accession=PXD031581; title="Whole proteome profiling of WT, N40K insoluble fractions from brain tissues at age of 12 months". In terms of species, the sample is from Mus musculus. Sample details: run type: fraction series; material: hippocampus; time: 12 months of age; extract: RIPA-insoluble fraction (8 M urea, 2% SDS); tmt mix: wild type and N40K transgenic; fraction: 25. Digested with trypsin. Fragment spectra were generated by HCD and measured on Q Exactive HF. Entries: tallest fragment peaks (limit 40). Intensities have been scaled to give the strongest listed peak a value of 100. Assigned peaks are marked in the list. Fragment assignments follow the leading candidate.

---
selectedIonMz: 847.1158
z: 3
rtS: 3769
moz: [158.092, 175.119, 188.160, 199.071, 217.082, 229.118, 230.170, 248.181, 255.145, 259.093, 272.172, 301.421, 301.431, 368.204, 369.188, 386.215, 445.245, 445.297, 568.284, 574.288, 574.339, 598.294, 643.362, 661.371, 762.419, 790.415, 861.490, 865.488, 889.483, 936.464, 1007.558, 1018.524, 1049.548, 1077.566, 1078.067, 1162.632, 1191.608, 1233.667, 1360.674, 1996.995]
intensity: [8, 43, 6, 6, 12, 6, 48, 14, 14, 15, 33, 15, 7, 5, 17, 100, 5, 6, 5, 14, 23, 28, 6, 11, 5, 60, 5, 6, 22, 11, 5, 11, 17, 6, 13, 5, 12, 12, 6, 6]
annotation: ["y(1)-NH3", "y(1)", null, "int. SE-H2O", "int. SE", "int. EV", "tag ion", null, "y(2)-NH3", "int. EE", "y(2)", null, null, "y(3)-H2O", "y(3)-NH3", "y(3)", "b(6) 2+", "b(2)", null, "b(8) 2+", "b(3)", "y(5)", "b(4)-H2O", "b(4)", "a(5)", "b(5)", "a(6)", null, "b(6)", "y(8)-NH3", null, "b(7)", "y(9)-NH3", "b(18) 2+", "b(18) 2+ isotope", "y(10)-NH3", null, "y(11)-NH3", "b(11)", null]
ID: [+229.1629]-KSESEVEEAAAIIAQRPDNPR (confident)
Molecular formula: C104[13C]4H180N31[15N]O38; Monoisotopic mass: 2538.3241 Da; Error: +0.6 ppm; Taxon: Mus musculus; Stretches of unproven order: K1-S2, I12-R16, P17-D18